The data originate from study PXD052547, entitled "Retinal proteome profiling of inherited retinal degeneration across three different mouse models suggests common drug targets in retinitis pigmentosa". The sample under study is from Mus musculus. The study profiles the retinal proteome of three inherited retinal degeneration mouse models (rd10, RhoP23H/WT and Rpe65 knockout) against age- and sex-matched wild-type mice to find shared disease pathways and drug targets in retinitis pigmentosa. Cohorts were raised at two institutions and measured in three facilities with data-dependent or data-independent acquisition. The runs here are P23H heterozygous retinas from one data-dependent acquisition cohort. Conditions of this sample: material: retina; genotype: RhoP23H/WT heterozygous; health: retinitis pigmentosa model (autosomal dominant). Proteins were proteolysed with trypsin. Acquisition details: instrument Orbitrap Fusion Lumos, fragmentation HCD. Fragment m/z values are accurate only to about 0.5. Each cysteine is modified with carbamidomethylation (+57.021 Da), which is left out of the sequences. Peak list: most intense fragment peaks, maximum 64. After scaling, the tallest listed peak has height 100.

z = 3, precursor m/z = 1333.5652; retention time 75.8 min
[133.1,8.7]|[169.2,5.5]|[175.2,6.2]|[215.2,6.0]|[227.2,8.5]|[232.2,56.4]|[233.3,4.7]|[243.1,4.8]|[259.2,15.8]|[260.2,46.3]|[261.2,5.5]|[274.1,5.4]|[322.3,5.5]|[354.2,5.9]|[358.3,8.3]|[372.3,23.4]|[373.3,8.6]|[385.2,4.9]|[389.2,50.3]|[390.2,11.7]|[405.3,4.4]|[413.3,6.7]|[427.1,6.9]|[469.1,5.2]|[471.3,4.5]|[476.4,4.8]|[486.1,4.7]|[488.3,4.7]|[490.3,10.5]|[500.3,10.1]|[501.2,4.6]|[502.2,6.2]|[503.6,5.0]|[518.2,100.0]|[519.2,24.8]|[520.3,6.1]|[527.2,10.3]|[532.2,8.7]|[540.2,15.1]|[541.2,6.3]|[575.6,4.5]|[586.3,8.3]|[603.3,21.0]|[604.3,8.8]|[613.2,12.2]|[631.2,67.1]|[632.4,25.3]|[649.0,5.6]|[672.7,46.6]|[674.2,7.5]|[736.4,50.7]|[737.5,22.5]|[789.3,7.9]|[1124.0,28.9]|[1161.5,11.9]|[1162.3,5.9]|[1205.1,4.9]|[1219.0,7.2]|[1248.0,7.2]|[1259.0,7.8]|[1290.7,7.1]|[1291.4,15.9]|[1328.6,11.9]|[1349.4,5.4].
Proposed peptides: {"CVEELPEWNFDGSSTFQSEGSNSDM[+15.9949]YLHPVAM[+15.9949]FR": "90%"}
Modified residues: oxidation on M25 and oxidation on M32 | Theoretical neutral mass: 3997.6870 Da | Share of listed intensity explained: 60% | Cleavages seen: 10 of 33 | From protein: Glutamine synthetase (Glul, P15105) | Location: 53-86 | Protein's organism: Mus musculus | Order not shown by the fragments: C1-V2, P6-D11, G12-D24, M25-H28, P29-V30, A31-M32
Identified fragments: 518.2 [b4], 631.2 [b5], 232.2 [a2], 736.4 [y6], 389.2 [b3], 260.2 [b2], 632.4 [b5 isotope], 519.2 [b4 isotope], 737.5 [y6 isotope], 603.3 [a5], 540.2 [y4], 613.2 [b5-H2O], 1161.5 [y30^3+], 390.2 [b3 isotope], 490.3 [a4], 133.1 [a1], 1290.7 [y23^2+], 541.2 [y4 isotope], 175.2 [y1], 649.0 [y10^2+], 322.3 [y2]